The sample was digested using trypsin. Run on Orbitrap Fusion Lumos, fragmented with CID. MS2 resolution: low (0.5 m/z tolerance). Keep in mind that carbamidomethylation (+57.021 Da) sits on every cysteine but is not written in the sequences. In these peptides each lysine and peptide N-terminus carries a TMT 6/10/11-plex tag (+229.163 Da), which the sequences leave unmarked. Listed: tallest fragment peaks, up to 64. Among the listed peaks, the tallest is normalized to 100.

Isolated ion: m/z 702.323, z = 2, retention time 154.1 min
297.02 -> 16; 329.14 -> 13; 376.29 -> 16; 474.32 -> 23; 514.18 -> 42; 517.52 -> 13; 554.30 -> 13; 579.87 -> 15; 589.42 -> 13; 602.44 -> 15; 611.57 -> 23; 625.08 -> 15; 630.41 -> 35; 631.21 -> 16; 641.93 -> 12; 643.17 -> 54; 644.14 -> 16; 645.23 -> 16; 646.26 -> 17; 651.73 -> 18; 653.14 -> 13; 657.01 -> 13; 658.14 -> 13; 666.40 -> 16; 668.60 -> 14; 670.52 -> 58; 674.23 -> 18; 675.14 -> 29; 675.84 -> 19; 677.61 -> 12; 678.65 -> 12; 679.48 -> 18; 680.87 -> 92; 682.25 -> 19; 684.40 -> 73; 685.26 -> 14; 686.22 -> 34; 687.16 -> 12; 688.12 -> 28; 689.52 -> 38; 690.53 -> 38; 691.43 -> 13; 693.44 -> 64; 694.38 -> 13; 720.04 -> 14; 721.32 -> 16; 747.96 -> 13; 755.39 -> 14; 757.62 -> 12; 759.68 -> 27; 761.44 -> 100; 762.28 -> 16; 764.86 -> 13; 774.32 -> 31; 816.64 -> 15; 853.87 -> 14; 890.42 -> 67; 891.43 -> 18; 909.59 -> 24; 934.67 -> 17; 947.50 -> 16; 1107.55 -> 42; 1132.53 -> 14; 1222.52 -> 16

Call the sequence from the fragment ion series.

In neutral form, the 2+ precursor at m/z 702.323 has a mass of 1402.631 Da.

y ladder from the C-terminus, baseline water + proton = 19.018:
y2 297.02: +278.00 = a gap that may be D + Y, or F + M, or M + M(+15.99) (this step gives no order)
y4 514.18: +217.16 = a gap that may be C(+57.02) + G (this step gives no order)
y5 643.17: +128.99 = E
y6 774.32: +131.15 = M
From: last y ion; to: whole peptide (MH+); difference: 629.32 = a stretch of undetermined residues

b ladder, read from the N-terminal end, beginning with a proton (1.007):
b1 329.14: +328.13 = V with the terminal +229.16
b? 630.41: +301.27 = a gap that may be D + W (this step gives no order)
b? 761.44: +131.03 = M
b? 890.42: +128.98 = E
b? 947.50: +57.08 = G
b? 1107.55: +160.05 = C(+57.02)
b? 1222.52: +114.97 = D
Remainder from the last b ion to MH+ minus water: 163.11 = Y

Combined: V[gap 301.27]MEGCDY. These steps give only the mass of each gap.

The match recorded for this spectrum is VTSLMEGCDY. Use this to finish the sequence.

TSL weighs 301.164, for the gap of 301.27.
Calculated mass 1402.631 Da; observed 1402.631 Da.

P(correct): 99%
Assignments: y2+ at 297.02; b1+ at 329.14; y4+ at 514.18; a4+ at 602.44; b4+ at 630.41; y5+ at 643.17; y5+ M+1 at 644.14; parent-H2O++ at 693.44; b5+ at 761.44; b5+ M+1 at 762.28; y6+ at 774.32; b6+ at 890.42; b6+ M+1 at 891.43; b7+ at 947.50; b8+ at 1107.55; b9+ at 1222.52